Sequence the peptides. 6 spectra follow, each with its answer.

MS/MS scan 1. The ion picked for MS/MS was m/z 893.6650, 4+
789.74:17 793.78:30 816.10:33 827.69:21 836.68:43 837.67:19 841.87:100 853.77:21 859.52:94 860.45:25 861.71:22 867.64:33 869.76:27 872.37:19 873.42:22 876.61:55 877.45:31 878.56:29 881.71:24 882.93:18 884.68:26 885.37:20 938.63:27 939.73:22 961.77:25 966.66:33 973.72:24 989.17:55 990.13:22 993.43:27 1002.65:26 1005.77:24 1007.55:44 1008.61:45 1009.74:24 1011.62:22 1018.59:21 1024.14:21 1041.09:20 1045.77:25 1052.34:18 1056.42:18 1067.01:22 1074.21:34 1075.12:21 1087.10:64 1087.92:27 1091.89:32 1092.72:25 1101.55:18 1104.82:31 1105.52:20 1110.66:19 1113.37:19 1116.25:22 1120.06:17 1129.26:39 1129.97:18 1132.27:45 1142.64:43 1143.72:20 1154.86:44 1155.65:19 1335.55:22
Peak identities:
mz,ion
867.64,b9
884.68,b18 2+
938.63,y15 2+ or a10
966.66,b10
989.17,y16 2+
993.43,y8
1045.77,y17 2+
1087.10,y29 3+
Sequences that fit:
- LLSAGVNPDVTNEDGLTALHQC(+57.02)C(+57.02)IDDNEEMLK - fairly high

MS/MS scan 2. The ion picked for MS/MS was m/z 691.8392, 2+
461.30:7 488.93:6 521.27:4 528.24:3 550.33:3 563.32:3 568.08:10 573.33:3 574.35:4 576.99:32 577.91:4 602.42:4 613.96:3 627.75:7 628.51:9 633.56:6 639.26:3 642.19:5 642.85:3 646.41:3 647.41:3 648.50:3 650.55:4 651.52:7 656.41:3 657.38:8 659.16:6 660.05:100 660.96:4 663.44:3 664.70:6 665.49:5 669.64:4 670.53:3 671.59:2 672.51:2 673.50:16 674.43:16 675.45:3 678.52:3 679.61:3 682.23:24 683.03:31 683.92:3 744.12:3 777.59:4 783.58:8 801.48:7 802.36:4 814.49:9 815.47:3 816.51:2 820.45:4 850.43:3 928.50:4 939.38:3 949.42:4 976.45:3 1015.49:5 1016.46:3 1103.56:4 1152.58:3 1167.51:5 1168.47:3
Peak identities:
mz,ion
461.30,y4
563.32,b5
574.35,y5
656.41,y6-NH3
673.50,y6
683.03,prec-H2O 2+
820.45,y7
949.42,y8
1167.51,y10
1168.47,y10 iso1
Sequences that fit:
- SKAM(+15.99)EM(+15.99)VLTANR - fairly high

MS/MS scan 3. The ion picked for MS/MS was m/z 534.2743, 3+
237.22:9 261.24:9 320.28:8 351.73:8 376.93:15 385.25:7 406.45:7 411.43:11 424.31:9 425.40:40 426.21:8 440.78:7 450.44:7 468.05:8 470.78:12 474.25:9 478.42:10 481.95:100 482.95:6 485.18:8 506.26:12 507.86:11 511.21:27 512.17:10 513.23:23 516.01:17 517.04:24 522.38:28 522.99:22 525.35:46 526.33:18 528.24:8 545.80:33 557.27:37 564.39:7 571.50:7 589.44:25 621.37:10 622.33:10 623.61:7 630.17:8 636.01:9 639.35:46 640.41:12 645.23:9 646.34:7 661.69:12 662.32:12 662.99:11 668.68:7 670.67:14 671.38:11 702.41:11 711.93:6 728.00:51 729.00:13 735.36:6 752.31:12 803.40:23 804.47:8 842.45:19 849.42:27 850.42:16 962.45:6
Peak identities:
mz,ion
261.24,y2
320.28,y5 2+
351.73,b6 2+
376.93,y6 2+
424.31,y3
425.40,b7 2+
450.44,y7 2+
481.95,b8 2+
511.21,y4
512.17,y4 iso1
545.80,b9 2+
589.44,b10 2+
621.37,y5-H2O
622.33,y5-NH3
639.35,y5
640.41,y5 iso1
645.23,b5
670.67,b11 2+
702.41,b6
728.00,b12 2+
735.36,y6-NH3
752.31,y6
849.42,b7
850.42,b7 iso1
962.45,b8
Sequences that fit:
- RPDLYGFLQSYNK - high

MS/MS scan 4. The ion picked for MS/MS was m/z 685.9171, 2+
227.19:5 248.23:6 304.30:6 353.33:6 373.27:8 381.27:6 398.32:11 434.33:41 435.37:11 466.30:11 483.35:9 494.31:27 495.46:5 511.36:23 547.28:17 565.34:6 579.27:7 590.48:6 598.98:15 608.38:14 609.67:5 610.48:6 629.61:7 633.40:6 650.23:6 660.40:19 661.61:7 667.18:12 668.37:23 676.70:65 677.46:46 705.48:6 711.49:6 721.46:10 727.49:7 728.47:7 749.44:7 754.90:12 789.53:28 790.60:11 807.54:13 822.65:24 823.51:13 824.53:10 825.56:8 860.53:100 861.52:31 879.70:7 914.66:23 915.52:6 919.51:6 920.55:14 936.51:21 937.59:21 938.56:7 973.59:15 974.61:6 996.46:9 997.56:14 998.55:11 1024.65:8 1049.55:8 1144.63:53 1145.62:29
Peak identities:
mz,ion
227.19,b2
248.23,y2
381.27,b4-NH3
398.32,b4
434.33,y4
435.37,y4 iso1
483.35,a5
494.31,b5-NH3
495.46,b5-NH3 iso1
511.36,b5
547.28,y5
565.34,b6-NH3
629.61,y12 2+
660.40,y6
676.70,prec-H2O 2+
711.49,b7
789.53,y7
790.60,y7 iso1
807.54,b8-NH3
824.53,b8
860.53,y8
861.52,y8 iso1
919.51,b9-H2O
920.55,b9-NH3
937.59,b9
938.56,b9 iso1
973.59,y9
974.61,y9 iso1
1024.65,b10
1144.63,y11
1145.62,y11 iso1
Sequences that fit:
- LLGNIAELLSVTK - high

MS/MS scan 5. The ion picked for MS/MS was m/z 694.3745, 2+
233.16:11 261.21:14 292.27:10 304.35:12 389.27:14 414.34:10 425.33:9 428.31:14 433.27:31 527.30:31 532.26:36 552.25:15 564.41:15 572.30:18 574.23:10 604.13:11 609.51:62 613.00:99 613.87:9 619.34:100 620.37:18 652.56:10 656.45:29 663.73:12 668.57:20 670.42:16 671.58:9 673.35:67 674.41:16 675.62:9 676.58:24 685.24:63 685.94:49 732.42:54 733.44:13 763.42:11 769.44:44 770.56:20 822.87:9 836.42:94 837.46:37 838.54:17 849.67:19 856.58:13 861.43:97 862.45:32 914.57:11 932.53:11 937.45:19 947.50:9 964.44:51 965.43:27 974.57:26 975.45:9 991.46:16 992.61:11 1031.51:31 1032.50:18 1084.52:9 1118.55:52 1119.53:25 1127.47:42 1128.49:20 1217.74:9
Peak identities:
mz,ion
414.34,b5
433.27,y3
527.30,b6
532.26,y4
609.51,y11 2+
619.34,y5
620.37,y5 iso1
656.45,b7
685.24,prec-H2O 2+
732.42,y6
733.44,y6 iso1
769.44,b8
770.56,b8 iso1
856.58,b9
861.43,y7
862.45,y7 iso1
937.45,b10-H2O
974.57,y8
975.45,y8 iso1
1031.51,y9
1032.50,y9 iso1
1084.52,b11
1118.55,y10
1119.53,y10 iso1
1217.74,y11
Sequences that fit:
- VAVSGIELSVEER - high

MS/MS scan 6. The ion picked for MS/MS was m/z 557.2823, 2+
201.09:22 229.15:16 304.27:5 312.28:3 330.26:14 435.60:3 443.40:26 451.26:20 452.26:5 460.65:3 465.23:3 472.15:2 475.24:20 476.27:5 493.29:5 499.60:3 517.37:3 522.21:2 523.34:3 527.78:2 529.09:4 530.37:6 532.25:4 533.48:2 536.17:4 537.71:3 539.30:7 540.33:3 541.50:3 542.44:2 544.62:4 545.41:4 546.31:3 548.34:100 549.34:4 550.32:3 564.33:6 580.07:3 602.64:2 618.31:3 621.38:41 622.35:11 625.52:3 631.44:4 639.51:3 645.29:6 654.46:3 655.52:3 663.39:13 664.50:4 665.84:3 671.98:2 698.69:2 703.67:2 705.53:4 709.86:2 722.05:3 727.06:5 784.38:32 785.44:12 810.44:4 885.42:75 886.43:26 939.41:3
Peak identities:
mz,ion
201.09,a2
229.15,b2
304.27,y2
312.28,b3-H2O
330.26,b3
443.40,y7 2+
451.26,y3
452.26,y3 iso1
465.23,a4
475.24,b4-H2O
476.27,b4-H2O iso1
493.29,b4
532.25,b5-H2O
548.34,prec-H2O 2+
550.32,b5
564.33,y4
621.38,y5
622.35,y5 iso1
645.29,b6-H2O
663.39,b6
664.50,b6 iso1
784.38,y6
785.44,y6 iso1
810.44,b7
885.42,y7
886.43,y7 iso1
939.41,b8
Sequences that fit:
- DITYGLFER - high

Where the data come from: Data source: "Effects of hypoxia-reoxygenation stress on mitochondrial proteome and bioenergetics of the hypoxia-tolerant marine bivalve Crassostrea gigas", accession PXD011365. The sample material stems from Magallana gigas. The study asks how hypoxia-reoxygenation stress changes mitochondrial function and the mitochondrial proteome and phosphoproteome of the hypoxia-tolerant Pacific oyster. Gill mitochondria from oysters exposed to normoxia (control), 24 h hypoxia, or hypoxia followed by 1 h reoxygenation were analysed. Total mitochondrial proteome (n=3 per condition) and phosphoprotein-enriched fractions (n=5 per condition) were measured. enzyme=trypsin. The fragment scans are low resolution (about ±0.5 m/z).